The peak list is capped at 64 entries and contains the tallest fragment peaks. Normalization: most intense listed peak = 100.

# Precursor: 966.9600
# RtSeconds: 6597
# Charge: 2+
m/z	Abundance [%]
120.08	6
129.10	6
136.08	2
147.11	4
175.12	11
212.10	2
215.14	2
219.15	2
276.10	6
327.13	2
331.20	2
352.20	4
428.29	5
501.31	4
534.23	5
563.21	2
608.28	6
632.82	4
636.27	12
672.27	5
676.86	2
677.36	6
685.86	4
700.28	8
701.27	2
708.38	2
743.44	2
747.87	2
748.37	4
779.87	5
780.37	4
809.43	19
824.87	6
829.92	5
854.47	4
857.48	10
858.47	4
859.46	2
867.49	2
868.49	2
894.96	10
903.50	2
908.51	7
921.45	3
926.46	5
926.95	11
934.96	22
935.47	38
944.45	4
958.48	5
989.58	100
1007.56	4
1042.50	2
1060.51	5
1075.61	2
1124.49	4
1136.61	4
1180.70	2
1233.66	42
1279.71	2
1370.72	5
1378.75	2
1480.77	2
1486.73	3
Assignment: M[+15.9949]QTADHPEVVPFLYNR (99%)
Chemical formula: C86H129N23O26S
Monoisotopic mass: 1931.9200 Da
Error: -7.5 ppm
Protein's organism: Homo sapiens
Neutral mass: 1931.905 Da
Peak labels: 120.08 = imm(F) | 136.08 = imm(Y) | 175.12 = y1 | 212.10 = b2-64 | 276.10 = b2 | 563.21 = b5 | 636.27 = b6-64 | 672.27 = a6 | 676.86 = y11-18(2+) | 677.36 = y11-17(2+) | 685.86 = y11(2+) | 700.28 = b6 | 809.43 = y6 | 908.51 = y7 | 934.96 = precursor-64(2+) | 935.47 = precursor-64(2+) iso1 | 1007.56 = y8 | 1060.51 = b10-64 | 1124.49 = b10 | 1136.61 = y9 | 1233.66 = y10 | 1370.72 = y11

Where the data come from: Organism of origin: Homo sapiens. enzyme=trypsin. Fragmentation was carried out by HCD.